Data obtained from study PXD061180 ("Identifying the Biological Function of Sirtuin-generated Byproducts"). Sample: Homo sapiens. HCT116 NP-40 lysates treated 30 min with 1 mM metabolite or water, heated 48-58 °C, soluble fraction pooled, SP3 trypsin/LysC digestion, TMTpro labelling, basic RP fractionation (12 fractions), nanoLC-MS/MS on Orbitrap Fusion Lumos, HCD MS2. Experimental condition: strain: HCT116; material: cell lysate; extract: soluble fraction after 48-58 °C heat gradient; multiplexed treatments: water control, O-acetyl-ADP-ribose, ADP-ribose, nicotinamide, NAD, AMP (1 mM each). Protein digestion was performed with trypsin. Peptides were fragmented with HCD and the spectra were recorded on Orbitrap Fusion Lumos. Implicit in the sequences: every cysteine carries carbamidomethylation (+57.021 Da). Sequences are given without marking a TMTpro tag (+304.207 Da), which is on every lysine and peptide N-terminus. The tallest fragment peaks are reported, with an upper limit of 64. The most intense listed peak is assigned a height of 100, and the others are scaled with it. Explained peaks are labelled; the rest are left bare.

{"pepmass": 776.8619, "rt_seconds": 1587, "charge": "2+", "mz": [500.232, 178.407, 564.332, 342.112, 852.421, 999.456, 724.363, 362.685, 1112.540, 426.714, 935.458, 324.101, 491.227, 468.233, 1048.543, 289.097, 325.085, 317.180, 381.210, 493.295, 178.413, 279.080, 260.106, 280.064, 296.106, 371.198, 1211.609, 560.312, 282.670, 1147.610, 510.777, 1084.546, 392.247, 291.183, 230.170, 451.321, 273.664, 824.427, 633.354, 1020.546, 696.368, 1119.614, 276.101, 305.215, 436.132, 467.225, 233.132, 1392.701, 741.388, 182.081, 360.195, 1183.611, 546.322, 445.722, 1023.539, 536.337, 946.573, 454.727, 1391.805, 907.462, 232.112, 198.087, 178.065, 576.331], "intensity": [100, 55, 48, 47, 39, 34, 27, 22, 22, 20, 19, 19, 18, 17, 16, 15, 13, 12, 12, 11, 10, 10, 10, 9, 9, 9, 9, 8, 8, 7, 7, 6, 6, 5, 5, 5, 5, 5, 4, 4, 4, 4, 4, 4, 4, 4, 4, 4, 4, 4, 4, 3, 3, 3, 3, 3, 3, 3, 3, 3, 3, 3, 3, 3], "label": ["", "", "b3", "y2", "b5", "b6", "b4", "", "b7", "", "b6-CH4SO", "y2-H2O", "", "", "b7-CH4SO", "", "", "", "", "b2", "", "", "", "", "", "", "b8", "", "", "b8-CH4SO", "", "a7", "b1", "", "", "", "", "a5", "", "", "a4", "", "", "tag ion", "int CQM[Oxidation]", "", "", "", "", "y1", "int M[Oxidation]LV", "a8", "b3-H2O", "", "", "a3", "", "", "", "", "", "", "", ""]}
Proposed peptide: STACQM[Oxidation]LVCY (99%)
Mods: oxidation on M6
Chemical formula: C58[13C]7H106N14[15N]2O21S3
Calculated mass: 1551.7056 Da
Precursor mass error: +2.3 ppm
Bond coverage: 9 of 9
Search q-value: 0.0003
Protein: Importin-5 (IPO5, O00410)
Residues: 679-688
Taxon: Homo sapiens
Termini: one end was not made by the enzyme